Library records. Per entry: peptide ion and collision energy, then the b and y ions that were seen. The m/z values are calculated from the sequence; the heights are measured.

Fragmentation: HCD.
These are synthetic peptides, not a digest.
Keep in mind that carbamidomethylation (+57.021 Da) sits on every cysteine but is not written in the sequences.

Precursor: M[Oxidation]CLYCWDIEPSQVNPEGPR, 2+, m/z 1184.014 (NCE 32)
<peaks>
1946.870/60 = y16;
1783.807/130 = y15;
1623.776/170 = y14;
1437.697/300 = y13;
1322.670/240 = y12;
1209.586/320 = y11;
1080.543/999 = y10;
1045.358/50 = b7;
983.490/30 = y9;
896.458/40 = y8;
768.400/90 = y7;
744.251/50 = b5;
669.331/190 = y6;
584.221/130 = b4;
555.289/290 = y5;
458.236/20 = y4;
421.157/609 = b3;
329.193/260 = y3;
308.073/490 = b2;
272.172/60 = y2;
175.119/30 = y1
</peaks>

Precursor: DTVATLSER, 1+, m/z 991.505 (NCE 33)
<peaks>
876.479/999 = y8;
775.431/50 = y7;
676.362/60 = y6;
605.325/60 = y5;
601.319/30 = b6;
504.278/90 = y4;
488.235/200 = b5;
391.194/90 = y3;
387.187/190 = b4;
316.150/210 = b3;
304.162/70 = y2;
217.082/140 = b2;
175.119/579 = y1
</peaks>

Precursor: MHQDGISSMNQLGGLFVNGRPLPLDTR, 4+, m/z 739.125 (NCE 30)
<peaks>
1229.504/43 = b11;
1101.445/43 = b10;
987.402/43 = b9;
984.045/75 = y18(2+);
927.023/64 = y17(2+);
862.994/333 = y16(2+);
856.362/64 = b8;
811.467/43 = y7;
806.452/999 = y15(2+);
777.941/172 = y14(2+);
769.330/43 = b7;
749.430/54 = y13(2+);
692.888/107 = y12(2+);
682.298/172 = b6;
619.354/54 = y11(2+);
615.255/129 = b11(2+);
569.820/21 = y10(2+);
569.214/21 = b5;
551.226/43 = b10(2+);
512.799/32 = y9(2+);
512.192/32 = b4;
397.165/43 = b3;
276.167/494 = y2;
269.107/75 = b2;
175.119/43 = y1
</peaks>

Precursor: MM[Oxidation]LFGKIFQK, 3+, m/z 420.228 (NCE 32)
<peaks>
980.593/90 = y8;
867.509/709 = y7;
720.440/829 = y6;
663.419/110 = y5;
564.318/230 = y9(2+);
535.324/509 = y4;
490.800/230 = y8(2+);
434.258/450 = y7(2+);
422.240/999 = y3;
392.167/260 = b3;
360.724/120 = y6(2+);
279.083/649 = b2;
275.171/300 = y2;
268.166/70 = y4(2+);
147.113/629 = y1
</peaks>

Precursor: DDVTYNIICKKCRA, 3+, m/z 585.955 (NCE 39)
<peaks>
1162.618/250 = y9;
1048.575/200 = y8;
935.491/809 = y7;
822.407/999 = y6;
763.403/50 = y12(2+);
713.868/330 = y11(2+);
663.344/370 = y10(2+);
662.377/330 = y5;
581.813/380 = y9(2+);
534.282/430 = y4;
524.791/190 = y8(2+);
468.249/270 = y7(2+);
431.177/90 = b4;
411.707/230 = y6(2+);
406.187/280 = y3;
331.692/30 = y5(2+);
330.130/140 = b3;
267.644/10 = y4(2+);
246.156/90 = y2;
231.061/859 = b2
</peaks>

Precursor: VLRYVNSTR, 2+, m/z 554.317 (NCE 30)
<peaks>
933.515/380 = b8;
745.436/210 = b6;
739.373/879 = y6;
631.393/120 = b5;
576.310/80 = y5;
477.242/200 = y4;
448.241/220 = y7(2+);
369.261/280 = b3;
363.199/90 = y3;
213.160/190 = b2;
175.119/999 = y1
</peaks>

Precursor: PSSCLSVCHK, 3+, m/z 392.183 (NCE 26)
<peaks>
903.418/60 = y7;
743.387/200 = y6;
632.271/80 = b6;
630.303/999 = y5;
545.239/140 = b5;
543.271/579 = y4;
539.244/360 = y9(2+);
495.728/130 = y8(2+);
452.212/150 = y7(2+);
444.202/649 = y3;
432.155/789 = b4;
372.197/20 = y6(2+);
315.655/120 = y5(2+);
284.172/270 = y2;
272.139/30 = y4(2+);
222.605/20 = y3(2+);
185.092/110 = b2;
147.113/200 = y1
</peaks>

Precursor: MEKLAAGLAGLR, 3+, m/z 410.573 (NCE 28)
<peaks>
841.525/70 = y9;
814.449/60 = b8;
728.441/80 = y8;
701.365/240 = b7;
657.404/90 = y7;
644.344/30 = b6;
586.367/220 = y6;
573.307/40 = b5;
549.835/40 = y11(2+);
529.346/90 = y5;
502.269/20 = b4;
485.314/70 = y10(2+);
416.262/999 = y4;
389.185/10 = b3;
351.186/30 = b7(2+);
345.224/529 = y3;
288.203/50 = y2;
265.176/30 = y5(2+);
261.090/30 = b2;
208.634/60 = y4(2+);
175.119/90 = y1
</peaks>

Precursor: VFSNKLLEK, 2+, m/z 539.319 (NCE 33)
<peaks>
978.562/338 = y8;
931.525/28 = b8;
831.493/999 = y7;
802.482/42 = b7;
744.461/141 = y6;
689.398/56 = b6;
630.419/98 = y5;
502.324/183 = y4;
489.785/577 = y8(2+);
416.250/183 = y7(2+);
389.239/155 = y3;
372.734/28 = y6(2+);
334.176/28 = b3;
276.155/113 = y2;
247.144/211 = b2;
147.113/352 = y1
</peaks>

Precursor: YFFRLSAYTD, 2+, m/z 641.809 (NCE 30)
<peaks>
1149.573/60 = b9;
1119.547/120 = y9;
1048.525/999 = b8;
972.479/370 = y8;
885.462/889 = b7;
814.425/210 = b6;
727.393/70 = b5;
614.309/220 = b4;
575.290/80 = b9(2+);
443.235/40 = b7(2+);
398.156/70 = y3;
311.139/120 = b2;
235.092/929 = y2;
134.045/120 = y1
</peaks>

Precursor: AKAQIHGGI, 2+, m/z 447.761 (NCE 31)
<peaks>
823.478/40 = y8;
763.421/30 = b8;
706.399/20 = b7;
695.383/999 = y7;
649.378/120 = b6;
624.346/120 = y6;
512.319/60 = b5;
496.288/180 = y5;
412.243/290 = y8(2+);
399.235/30 = b4;
383.204/649 = y4;
382.214/90 = b8(2+);
353.703/40 = b7(2+);
325.193/90 = b6(2+);
271.176/60 = b3;
246.145/50 = y3;
200.139/270 = b2;
189.123/60 = y2;
132.102/130 = y1
</peaks>

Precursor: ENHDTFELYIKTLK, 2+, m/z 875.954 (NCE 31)
<peaks>
1390.664/41 = b11;
1370.757/469 = y11;
1262.569/255 = b10;
1255.730/520 = y10;
1154.682/347 = y9;
1149.485/428 = b9;
1007.614/306 = y8;
986.421/347 = b8;
878.571/255 = y7;
873.337/336 = b7;
811.433/224 = y13(2+);
802.901/245 = b13(2+);
765.487/387 = y6;
754.411/999 = y12(2+);
746.359/204 = b12(2+);
744.295/112 = b6;
685.882/41 = y11(2+);
602.424/265 = y5;
597.226/204 = b5;
496.179/428 = b4;
489.340/500 = y4;
381.152/418 = b3;
361.245/703 = y3;
260.197/316 = y2;
244.093/51 = b2;
147.113/296 = y1
</peaks>

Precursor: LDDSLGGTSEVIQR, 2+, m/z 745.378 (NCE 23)
<peaks>
1315.638/11 = b13;
1261.638/32 = y12;
1187.579/21 = b12;
1146.611/54 = y11;
1074.495/32 = b11;
1059.579/150 = y10;
975.427/21 = b10;
946.495/999 = y9;
889.474/247 = y8;
846.384/11 = b9;
832.452/107 = y7;
759.352/43 = b8;
731.405/183 = y6;
688.836/11 = y13(2+);
658.304/32 = b7;
644.373/43 = y5;
631.323/43 = y12(2+);
601.283/64 = b6;
573.809/21 = y11(2+);
544.261/161 = b5;
530.293/21 = y10(2+);
515.330/75 = y4;
431.177/215 = b4;
416.262/118 = y3;
344.145/97 = b3;
303.178/107 = y2;
229.118/54 = b2;
175.119/64 = y1
</peaks>